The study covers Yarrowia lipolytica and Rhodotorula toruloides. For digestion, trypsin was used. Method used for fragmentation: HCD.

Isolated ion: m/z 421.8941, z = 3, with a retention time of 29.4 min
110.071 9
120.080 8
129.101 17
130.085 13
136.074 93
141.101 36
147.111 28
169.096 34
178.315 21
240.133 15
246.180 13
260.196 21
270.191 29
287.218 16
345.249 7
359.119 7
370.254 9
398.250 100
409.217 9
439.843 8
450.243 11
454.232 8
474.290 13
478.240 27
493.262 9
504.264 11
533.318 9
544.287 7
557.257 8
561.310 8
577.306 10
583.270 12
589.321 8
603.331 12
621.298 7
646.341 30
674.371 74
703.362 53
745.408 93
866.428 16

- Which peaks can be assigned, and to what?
  147.11 -> y1, 246.18 -> y2, 345.25 -> y3, 474.29 -> y4, 589.32 -> y5, 646.34 -> y6, 703.36 -> y7, 866.43 -> y8, 270.19 -> b2, 398.25 -> b3, 561.31 -> b4, 129.10 -> y1-H2O, 130.09 -> y1-NH3, 544.29 -> b4-NH3, 370.25 -> a3, 533.32 -> a4, 359.12 -> internal GGDE, 136.07 -> Y immonium

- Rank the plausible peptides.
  {"RIQYGGDEVVK": 0.99}

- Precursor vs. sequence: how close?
  With a calculated m/z of 421.8946, the error comes to -1.1 ppm.

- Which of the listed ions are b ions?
  b2, b3 and b4.

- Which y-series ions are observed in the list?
  y1, y2, y3, y4, y5, y6, y7 and y8.

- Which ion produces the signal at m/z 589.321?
  The ion observed at m/z 589.321 is y5. It represents the last 5 residues (DEVVK), charge 1+.